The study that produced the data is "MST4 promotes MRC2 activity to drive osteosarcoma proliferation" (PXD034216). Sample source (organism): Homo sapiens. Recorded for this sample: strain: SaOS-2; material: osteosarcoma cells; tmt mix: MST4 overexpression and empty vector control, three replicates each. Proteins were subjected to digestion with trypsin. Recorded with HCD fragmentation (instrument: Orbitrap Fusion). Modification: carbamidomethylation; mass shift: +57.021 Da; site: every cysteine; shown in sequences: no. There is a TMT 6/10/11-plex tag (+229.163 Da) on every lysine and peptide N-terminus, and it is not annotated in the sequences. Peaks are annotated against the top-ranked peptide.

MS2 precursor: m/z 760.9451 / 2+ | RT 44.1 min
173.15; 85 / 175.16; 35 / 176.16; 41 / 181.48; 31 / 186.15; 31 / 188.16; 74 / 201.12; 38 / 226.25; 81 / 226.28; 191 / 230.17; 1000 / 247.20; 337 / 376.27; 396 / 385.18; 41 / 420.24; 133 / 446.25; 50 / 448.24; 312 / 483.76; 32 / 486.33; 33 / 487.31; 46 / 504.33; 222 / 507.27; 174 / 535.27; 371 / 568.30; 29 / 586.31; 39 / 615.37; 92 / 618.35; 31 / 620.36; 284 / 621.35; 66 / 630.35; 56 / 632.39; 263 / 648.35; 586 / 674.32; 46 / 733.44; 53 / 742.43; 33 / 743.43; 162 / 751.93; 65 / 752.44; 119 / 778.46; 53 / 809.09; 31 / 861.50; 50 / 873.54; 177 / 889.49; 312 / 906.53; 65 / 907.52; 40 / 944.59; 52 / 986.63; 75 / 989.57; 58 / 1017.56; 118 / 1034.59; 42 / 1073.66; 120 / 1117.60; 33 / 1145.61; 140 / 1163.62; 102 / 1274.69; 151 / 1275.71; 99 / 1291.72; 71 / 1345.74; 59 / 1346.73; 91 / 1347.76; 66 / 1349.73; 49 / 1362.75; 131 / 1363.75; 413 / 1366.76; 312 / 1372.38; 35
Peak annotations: 376.27: y1 +K, 504.33: y2 +Q, 632.39: y3 +Q, 873.54: y5 +LQ, 986.63: y6 +L, 1073.66: y7 +S, 448.24: b1 +W[+31.9898], 535.27: b2 +S, 648.35: b3 +L, 889.49: b5 +LQ, 1017.56: b6 +Q, 1145.61: b7 +Q, 487.31: y2-NH3, 615.37: y3-NH3, 630.35: b3-H2O, 743.43: b4-H2O, 420.24: a1, 507.27: a2, 620.36: a3, 861.50: a5, 751.93: parent-H2O(2+), 752.44: parent-NH3(2+), 201.12: internal-SL, 385.18: internal-QQQ, 230.17: cleaved tag
Candidates:
#1 W[+31.9898]SLLQQQK	90%
Mass error: -0.5 ppm | Intensity explained: 62% | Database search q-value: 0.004 | Order not shown by the fragments: L4-Q5